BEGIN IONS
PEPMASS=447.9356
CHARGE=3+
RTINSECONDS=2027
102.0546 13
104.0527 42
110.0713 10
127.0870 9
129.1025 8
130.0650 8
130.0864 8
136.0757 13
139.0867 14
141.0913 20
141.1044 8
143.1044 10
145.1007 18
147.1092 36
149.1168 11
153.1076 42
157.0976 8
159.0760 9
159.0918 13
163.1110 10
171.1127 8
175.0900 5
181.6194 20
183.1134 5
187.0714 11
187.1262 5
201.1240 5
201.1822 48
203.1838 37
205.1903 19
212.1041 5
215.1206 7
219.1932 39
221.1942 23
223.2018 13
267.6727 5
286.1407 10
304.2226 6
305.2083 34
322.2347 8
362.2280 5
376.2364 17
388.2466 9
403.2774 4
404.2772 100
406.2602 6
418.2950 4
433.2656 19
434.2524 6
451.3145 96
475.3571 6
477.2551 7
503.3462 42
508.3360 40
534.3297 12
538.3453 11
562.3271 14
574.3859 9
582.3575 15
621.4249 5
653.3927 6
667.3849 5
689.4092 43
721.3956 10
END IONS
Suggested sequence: [iTRAQ8plex]-VVADAMK[iTRAQ8plex]
Confidence: 0.98
PTMs: an iTRAQ 8-plex tag on the N-terminus and an iTRAQ 8-plex tag on K7 | Chemical formula: C45[13C]14H104N14[15N]2O16S | Precursor error: -7.3 ppm | Share of listed intensity explained: 35% | Backbone bonds with an ion: 6 of 6 | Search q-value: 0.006 | Residues the ladder does not order: none
Interpreted peaks:
y1	451.3145
y2	582.3575
y3	653.3927
b1	404.2772
b2	503.3462
b3	574.3859
b4	689.4092
a2	475.3571
imm(M)	104.0527
tag ion	305.2083

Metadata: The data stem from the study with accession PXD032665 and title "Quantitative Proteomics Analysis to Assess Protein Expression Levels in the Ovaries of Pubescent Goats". The sample analysed here came from Capra hircus. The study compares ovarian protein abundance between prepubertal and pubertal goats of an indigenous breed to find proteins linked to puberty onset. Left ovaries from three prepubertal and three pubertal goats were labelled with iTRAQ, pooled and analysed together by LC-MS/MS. Sample conditions: strain: Anhui white goat; material: ovary; itraq mix: prepubertal and pubertal ovaries. The peptides come from proteins digested with trypsin. MS/MS acquired on Q Exactive HF.